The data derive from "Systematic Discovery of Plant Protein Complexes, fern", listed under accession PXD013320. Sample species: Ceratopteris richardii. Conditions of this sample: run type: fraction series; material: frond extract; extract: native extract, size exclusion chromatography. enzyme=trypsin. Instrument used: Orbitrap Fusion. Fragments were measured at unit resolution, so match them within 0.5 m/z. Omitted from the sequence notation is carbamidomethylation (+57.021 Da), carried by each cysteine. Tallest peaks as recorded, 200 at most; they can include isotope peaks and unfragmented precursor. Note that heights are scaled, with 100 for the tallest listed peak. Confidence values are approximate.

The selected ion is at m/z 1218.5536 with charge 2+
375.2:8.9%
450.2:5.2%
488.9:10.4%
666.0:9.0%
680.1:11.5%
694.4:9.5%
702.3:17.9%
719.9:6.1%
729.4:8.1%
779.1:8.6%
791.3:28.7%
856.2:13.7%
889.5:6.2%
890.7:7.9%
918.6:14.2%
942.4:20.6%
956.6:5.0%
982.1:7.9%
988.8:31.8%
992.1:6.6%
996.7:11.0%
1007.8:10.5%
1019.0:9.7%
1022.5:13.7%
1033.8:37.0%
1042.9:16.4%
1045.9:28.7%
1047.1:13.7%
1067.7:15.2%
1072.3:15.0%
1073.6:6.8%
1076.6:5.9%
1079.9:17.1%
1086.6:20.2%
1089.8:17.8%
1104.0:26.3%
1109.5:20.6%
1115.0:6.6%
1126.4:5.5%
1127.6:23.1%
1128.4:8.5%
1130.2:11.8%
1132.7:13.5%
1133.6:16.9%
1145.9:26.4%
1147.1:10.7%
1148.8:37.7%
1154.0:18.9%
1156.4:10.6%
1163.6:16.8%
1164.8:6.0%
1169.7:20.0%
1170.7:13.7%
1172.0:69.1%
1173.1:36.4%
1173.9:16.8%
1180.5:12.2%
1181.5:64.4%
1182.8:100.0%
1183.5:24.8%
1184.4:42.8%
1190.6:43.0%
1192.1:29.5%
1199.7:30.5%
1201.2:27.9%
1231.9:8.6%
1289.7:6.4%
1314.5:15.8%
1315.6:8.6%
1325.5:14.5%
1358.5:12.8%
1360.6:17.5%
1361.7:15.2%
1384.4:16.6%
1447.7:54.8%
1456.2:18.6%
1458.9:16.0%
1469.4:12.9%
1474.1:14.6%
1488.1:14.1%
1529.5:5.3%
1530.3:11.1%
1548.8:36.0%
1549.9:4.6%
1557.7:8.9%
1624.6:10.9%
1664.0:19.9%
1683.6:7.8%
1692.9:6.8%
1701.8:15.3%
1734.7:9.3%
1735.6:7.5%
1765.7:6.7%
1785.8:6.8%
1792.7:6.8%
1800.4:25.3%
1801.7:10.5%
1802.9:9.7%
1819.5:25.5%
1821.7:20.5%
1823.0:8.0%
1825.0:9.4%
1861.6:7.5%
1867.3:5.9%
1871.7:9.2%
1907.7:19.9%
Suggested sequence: ENENQSADTSLDNEVATASEIAK (0.90)
Chemical formula: C97H158N28O45
Error: -0.4 ppm
Intensity explained: 15%
Organism: Ceratopteris richardii
Precursor neutral mass: 2435.093 Da
Residues the ladder does not order: N2-Q5, L11-D12, N13-E14, V15-K23
Fragment assignments:
| m/z | ion |
|---|---|
| 702.3 | b6 |
| 889.5 | y9 |
| 1132.7 | y11 |
| 1154.0 | y22^2+ |
| 1360.6 | y13 |
| 1361.7 | y13 isotope |
| 1447.7 | y14 |
| 1529.5 | b14-H2O |
| 1548.8 | y15 |
| 1549.9 | y15 isotope |
| 1664.0 | y16 |
| 1734.7 | y17 |
| 1735.6 | y17 isotope |
| 1801.7 | b17-NH3 |
| 1802.9 | b17-NH3 isotope |
| 1821.7 | y18 |
| 1871.7 | b18-H2O |